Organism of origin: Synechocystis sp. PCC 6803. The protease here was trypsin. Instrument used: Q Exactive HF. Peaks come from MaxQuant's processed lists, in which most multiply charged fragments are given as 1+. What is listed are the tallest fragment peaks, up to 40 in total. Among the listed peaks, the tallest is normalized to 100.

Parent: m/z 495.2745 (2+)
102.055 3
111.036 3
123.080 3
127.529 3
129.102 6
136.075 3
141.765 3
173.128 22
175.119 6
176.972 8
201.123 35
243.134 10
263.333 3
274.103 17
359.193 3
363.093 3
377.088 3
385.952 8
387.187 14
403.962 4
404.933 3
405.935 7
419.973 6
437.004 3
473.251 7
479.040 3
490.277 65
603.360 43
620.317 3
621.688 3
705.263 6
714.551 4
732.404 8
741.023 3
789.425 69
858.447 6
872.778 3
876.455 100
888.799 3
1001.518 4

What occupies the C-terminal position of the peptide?
Arginine [R].

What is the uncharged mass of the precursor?
Computed: 988.534 Da. Method: (m/z − 1.00728) × 2.

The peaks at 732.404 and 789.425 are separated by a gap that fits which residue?
The interval measures 57.021 and matches glycine (G), residue mass 57.021.

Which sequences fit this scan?
ISGELPFAR
Assignment confidence: 99%
Next best: none

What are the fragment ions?
102.06 immonium E, 173.13 a2, 175.12 y1, 201.12 b2, 243.13 int. EL, 274.10 int. SGE, 359.19 a4, 387.19 b4, 473.25 y4-NH3, 490.28 y4, 603.36 y5, 732.40 y6, 789.43 y7, 858.45 y8-H2O, 876.46 y8

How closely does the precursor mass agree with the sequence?
Using the theoretical m/z of 495.2744, one obtains an error of +0.3 ppm.

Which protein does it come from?
Photosystem I-associated linker protein CpcL (cpcL, P74625), residues 170 to 178.

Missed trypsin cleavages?
There are none.